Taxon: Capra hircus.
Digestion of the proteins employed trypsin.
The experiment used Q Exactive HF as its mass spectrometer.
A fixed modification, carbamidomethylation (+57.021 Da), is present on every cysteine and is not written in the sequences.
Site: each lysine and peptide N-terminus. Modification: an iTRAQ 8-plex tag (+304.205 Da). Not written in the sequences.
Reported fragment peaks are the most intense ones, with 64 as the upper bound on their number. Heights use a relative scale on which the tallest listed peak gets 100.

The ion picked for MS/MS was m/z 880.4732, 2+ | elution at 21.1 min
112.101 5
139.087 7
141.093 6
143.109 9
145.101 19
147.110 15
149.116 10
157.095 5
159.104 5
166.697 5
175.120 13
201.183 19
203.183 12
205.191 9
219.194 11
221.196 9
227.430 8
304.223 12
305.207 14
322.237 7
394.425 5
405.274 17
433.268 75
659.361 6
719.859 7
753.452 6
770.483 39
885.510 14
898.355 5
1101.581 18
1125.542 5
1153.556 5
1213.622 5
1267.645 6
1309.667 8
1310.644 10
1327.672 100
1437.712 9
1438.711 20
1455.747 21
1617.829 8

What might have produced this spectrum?
1. QPESEDKYR 0.95

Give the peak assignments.
1327.672 = y8, 433.268 = b1, 770.483 = y3, 1101.581 = y6, 405.274 = a1, 885.510 = y4, 175.120 = y1, 1310.644 = y8-NH3, 1309.667 = y8-H2O, 659.361 = b3, 753.452 = y3-NH3, 1213.622 = y7-NH3

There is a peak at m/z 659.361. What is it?
You are looking at b3 at m/z 659.361, which corresponds to the first 3 residues (QPE), charge 1+.